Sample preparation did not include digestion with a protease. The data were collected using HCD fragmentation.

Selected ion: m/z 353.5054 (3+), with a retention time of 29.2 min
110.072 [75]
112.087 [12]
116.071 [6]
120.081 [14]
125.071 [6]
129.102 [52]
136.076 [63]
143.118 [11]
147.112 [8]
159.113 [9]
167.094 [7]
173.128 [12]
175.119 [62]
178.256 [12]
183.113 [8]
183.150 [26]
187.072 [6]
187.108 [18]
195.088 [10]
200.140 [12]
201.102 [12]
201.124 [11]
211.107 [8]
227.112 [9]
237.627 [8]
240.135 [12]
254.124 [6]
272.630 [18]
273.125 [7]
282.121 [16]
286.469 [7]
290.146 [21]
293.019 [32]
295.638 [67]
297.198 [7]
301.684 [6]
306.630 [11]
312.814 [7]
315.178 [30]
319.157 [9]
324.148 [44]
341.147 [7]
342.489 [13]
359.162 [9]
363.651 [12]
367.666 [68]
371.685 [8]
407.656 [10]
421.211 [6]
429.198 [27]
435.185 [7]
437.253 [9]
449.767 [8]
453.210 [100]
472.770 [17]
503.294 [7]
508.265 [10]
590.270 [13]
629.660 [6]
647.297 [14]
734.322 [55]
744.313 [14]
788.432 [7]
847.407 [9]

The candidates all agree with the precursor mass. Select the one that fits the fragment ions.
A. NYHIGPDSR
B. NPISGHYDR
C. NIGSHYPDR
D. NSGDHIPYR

Answer: B, NPISGHYDR.

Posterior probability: 99%
Matched peaks: 175.119 (y1), 290.146 (y2), 453.210 (y3), 227.112 (y3(2+)), 590.270 (y4), 295.638 (y4(2+)), 647.297 (y5), 324.148 (y5(2+)), 734.322 (y6), 367.666 (y6(2+)), 847.407 (y7), 167.094 (internal GH-CO), 173.128 (internal IS-CO), 183.113 (internal IS-H2O), 195.088 (internal GH), 201.124 (internal IS), 282.121 (internal SGH), 110.072 (imm. H), 112.087 (imm. R-NH3), 136.076 (imm. Y)